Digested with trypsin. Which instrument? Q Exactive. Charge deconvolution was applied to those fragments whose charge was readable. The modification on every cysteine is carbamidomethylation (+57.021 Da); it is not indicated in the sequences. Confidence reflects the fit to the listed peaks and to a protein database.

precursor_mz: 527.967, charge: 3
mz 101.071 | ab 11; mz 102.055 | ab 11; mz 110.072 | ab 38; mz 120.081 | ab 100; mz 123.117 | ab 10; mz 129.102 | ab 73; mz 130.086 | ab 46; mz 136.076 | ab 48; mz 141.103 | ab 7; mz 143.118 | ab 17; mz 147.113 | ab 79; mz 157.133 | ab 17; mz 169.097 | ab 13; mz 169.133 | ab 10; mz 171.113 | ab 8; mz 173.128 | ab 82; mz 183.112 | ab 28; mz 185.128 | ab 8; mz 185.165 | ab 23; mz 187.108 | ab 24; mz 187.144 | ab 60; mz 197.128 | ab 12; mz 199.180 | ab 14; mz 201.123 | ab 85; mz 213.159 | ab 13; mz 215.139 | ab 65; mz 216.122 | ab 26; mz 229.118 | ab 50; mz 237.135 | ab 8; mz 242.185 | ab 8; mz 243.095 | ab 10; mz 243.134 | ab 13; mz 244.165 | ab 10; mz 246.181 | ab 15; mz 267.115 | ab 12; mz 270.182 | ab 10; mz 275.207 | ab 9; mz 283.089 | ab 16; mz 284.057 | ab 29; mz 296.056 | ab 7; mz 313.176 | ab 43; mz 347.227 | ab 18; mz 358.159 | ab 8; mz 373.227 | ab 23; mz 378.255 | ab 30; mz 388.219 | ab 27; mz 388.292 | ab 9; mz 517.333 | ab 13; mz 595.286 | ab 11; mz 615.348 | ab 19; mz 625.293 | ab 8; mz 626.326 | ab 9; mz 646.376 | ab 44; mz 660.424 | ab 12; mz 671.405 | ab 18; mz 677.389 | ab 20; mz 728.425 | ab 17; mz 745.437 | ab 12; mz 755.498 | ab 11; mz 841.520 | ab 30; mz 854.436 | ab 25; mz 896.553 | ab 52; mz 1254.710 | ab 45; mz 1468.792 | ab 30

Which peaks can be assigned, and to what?
- 147.113: y1 +K
- 246.181: y2 +V
- 347.227: y3 +T
- 660.424: y6 +VTI
- 896.553: y8 +HV
- 1254.710: y12
- 677.389: y13^2 +V
- 1468.792: y14 +D
- 229.118: b2 +LD
- 129.102: y1-18
- 130.086: y1-17
- 201.123: a2
- 110.072: imm H

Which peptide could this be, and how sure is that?
LDVSDGVHVVTITVK
Reliability: 99%

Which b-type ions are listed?
b2.

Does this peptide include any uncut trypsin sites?
There are none.

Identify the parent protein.
FRAS1-related extracellular matrix protein 2a isoform X1 (frem2a, A0ACD6B5C5), residues 851 to 865.

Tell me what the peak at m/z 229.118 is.
At m/z 229.118: b2, corresponding to the first 2 residues (LD), charge 1+.